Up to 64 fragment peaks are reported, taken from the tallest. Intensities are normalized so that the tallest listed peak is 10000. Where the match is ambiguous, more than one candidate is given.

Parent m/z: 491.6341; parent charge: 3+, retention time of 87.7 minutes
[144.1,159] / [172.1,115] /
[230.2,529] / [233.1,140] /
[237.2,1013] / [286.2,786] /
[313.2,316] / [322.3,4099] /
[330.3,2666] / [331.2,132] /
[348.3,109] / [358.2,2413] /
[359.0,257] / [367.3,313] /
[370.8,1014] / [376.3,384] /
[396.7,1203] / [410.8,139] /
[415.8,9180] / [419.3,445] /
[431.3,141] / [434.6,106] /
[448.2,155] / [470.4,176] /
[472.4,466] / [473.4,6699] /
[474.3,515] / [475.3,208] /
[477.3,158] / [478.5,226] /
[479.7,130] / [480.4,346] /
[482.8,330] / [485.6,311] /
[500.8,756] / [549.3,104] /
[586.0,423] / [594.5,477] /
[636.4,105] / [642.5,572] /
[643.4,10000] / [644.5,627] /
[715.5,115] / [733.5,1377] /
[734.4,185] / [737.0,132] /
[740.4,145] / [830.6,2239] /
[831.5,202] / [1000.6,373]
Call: (+229.16)-GLENPLFPK(+229.16)
P(correct): 80%
Runners-up: (+42.01)-M(+15.99)SVPVAPK(+229.16)K(+229.16) (15%)
Another sequence also explains some of the peaks.
Neutral mass: 1471.880 Da
Peak labels for the leading candidate:
[144.1,159] = none / [172.1,115] = none /
[230.2,529] = none / [233.1,140] = none /
[237.2,1013] = y2(2+) / [286.2,786] = none /
[313.2,316] = b4-H2O(2+) / [322.3,4099] = b4(2+) /
[330.3,2666] = none / [331.2,132] = none /
[348.3,109] = none / [358.2,2413] = y1-H2O or y4-H2O(2+) /
[359.0,257] = none / [367.3,313] = y4(2+) /
[370.8,1014] = b5(2+) / [376.3,384] = y1 /
[396.7,1203] = none / [410.8,139] = none /
[415.8,9180] = y5(2+) / [419.3,445] = none /
[431.3,141] = none / [434.6,106] = none /
[448.2,155] = none / [470.4,176] = none /
[472.4,466] = none / [473.4,6699] = y2 /
[474.3,515] = y2 13C / [475.3,208] = none /
[477.3,158] = none / [478.5,226] = none /
[479.7,130] = none / [480.4,346] = none /
[482.8,330] = none / [485.6,311] = p-H2O(3+) /
[500.8,756] = b7(2+) / [549.3,104] = none /
[586.0,423] = none / [594.5,477] = none /
[636.4,105] = none / [642.5,572] = none /
[643.4,10000] = b4 / [644.5,627] = b4 13C /
[715.5,115] = none / [733.5,1377] = y4 /
[734.4,185] = y4 13C / [737.0,132] = none /
[740.4,145] = b5 / [830.6,2239] = y5 /
[831.5,202] = y5 13C / [1000.6,373] = b7

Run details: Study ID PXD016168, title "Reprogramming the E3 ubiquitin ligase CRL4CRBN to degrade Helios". Sample species: Homo sapiens. The sample: run type: fraction series; strain: Jurkat; material: cells; health: T-cell acute lymphoblastic leukemia cell line; time: 4 hours; tmt channels: vehicle (DMSO) x3, ALV1 1 µM, ALV2 1 µM; fraction: 12. The peptides result from digestion with trypsin. Spectra were recorded on Orbitrap Fusion Lumos using CID fragmentation. Expect fragment mass errors of up to 0.5 m/z.